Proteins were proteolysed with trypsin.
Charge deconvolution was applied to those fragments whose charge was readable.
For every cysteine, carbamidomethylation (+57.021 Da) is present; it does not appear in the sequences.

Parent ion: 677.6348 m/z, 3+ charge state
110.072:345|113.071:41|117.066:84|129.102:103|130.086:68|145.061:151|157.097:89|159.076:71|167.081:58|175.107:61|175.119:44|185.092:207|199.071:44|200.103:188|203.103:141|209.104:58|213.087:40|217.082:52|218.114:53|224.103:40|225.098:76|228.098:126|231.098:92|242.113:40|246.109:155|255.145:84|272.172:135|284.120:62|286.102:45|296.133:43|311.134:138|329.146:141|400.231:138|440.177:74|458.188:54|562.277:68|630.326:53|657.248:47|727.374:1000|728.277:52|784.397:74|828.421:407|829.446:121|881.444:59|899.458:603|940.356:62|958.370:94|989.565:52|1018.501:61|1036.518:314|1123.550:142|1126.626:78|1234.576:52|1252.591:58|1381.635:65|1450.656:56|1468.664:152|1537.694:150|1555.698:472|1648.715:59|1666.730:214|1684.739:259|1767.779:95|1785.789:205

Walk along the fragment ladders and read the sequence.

The precursor at m/z 677.6348 with charge 3+ has a neutral mass of 2029.883 Da.

y series | from C-terminus | start H2O + H+ (19.018):
y1 175.119: +156.101 = R
y2 272.172: +97.053 = P
y3 400.231: +128.059 = Q
y5 630.326: +230.095 = perhaps E + T, or M + V (order unknown)
y6 727.374: +97.048 = P
y7 828.421: +101.047 = T
y8 899.458: +71.037 = A
y9 1036.518: +137.060 = H
y10 1123.550: +87.032 = S
y11 1252.591: +129.041 = E
y12 1381.635: +129.044 = E
y13 1468.664: +87.029 = S
y14 1555.698: +87.034 = S
y15 1684.739: +129.041 = E
y16 1785.789: +101.050 = T
Interval from the last y ion to the full peptide (MH+): 245.10 = perhaps M + N (order unknown)

b ladder (N-terminus first), start = proton (1.007):
b2 145.061: +144.054 = perhaps G + S (order unknown)
b3 246.109: +101.048 = T

Combined: <144.054>TTESSEESHATP<230.095>QPR. These steps give only the mass of each gap.

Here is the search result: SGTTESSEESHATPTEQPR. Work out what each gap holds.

SG weighs 144.053, for the gap of 144.054.
TE weighs 230.090, for the gap of 230.095.
Peptide mass: 2029.882 Da (calculated).

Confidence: very high, 99%
Peak identities: y(1) at 175.119, y(2) at 272.172, y(3) at 400.231, y(5) at 630.326, y(6) at 727.374, y(7) at 828.421, y(8) at 899.458, y(9) at 1036.518, y(10) at 1123.550, y(10)^2 at 562.277, y(11) at 1252.591, y(12) at 1381.635, y(13) at 1468.664, y(14) at 1555.698, y(15) at 1684.739, y(16) at 1785.789, b(2) at 145.061, b(3) at 246.109, y(2)-NH3 at 255.145, y(8)-H2O at 881.444, y(9)-H2O at 1018.501, y(11)-H2O at 1234.576, y(13)-H2O at 1450.656, y(14)-H2O at 1537.694, y(15)-H2O at 1666.730, y(16)-H2O at 1767.779, b(3)-H2O at 228.098, b(4)-H2O at 329.146, b(5)-H2O at 458.188, a(2) at 117.066, a(3) at 218.114, internal GT at 159.076, internal TT-CO at 175.107, internal TT-H2O at 185.092, internal ES-H2O at 199.071, internal TT at 203.103, internal HA at 209.104, internal TE-H2O at 213.087, internal ES at 217.082, internal SH at 225.098, internal TE at 231.098, internal SHA at 296.133, H immonium at 110.072